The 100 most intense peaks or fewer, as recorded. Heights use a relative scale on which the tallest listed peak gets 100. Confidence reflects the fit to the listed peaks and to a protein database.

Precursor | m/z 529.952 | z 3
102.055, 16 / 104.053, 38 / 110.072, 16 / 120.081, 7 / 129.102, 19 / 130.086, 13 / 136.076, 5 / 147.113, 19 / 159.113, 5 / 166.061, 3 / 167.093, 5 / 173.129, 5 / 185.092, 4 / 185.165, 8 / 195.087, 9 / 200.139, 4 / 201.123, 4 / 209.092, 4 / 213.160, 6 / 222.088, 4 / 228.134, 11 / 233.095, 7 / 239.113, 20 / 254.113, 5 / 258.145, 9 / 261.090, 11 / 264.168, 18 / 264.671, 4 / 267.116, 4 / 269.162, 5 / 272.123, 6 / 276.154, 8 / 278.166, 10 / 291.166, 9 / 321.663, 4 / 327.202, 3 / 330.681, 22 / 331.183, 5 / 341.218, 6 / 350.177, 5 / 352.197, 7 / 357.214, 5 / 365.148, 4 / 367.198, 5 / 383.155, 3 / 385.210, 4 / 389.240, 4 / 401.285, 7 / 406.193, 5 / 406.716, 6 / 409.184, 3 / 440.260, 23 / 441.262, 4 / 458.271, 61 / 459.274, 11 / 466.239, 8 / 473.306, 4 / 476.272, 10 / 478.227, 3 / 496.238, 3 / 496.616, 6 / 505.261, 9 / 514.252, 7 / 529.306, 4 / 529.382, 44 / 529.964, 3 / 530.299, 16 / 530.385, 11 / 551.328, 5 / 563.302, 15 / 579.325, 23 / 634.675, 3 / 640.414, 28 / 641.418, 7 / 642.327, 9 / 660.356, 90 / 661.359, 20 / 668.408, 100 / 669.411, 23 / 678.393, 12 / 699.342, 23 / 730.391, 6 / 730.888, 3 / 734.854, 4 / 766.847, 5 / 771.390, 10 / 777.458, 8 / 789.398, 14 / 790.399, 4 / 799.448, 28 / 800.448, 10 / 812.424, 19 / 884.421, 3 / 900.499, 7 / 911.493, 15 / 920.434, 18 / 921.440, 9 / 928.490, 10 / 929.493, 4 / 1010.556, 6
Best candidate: RITSPLMEPSSIEK, 99%
PTMs: none | Chemical formula: C68H118N18O23S | Matched intensity: 61% | Species: Homo sapiens | Neutral mass: 1586.834 Da
Assigned peaks: 668.408 b(6) | 660.356 y(6) | 458.271 b(4) | 104.053 imm. M | 640.414 a(6) | 799.448 b(7) | 669.411 b(6) iso1 | 440.260 b(4)-H2O | 330.681 y(6)++ | 661.359 y(6) iso1 | 147.113 y(1) | 129.102 y(1)-H2O | 920.434 y(8) | 102.055 imm. E | 563.302 y(5) | 789.398 y(7) | 130.086 y(1)-NH3 | 261.090 int. ME | 459.274 b(4) iso1 | 800.448 b(7) iso1 | 928.490 b(8) | 771.390 y(7)-H2O | 278.166 b(5)++ | 476.272 y(4) | 921.440 y(8) iso1 | 258.145 y(2)-H2O | 276.154 y(2) | 641.418 a(6) iso1 | 233.095 int. ME-CO | 514.252 int. PSSIE | 900.499 a(8) | 272.123 int. PSS | 254.113 int. PSS-H2O | 173.129 int. SI-CO | 269.162 b(5)-H2O++ | 331.183 y(6)++ iso1 | 389.240 y(3) | 201.123 int. SI | 790.399 y(7) iso1 | 385.210 int. PSSI | 929.493 b(8) iso1 | 185.092 int. SP | 441.262 b(4)-H2O iso1

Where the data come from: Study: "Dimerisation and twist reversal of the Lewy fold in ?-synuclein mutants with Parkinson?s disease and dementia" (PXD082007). organism=Homo sapiens. Proteins were cut into peptides with trypsin. Acquired with HCD fragmentation.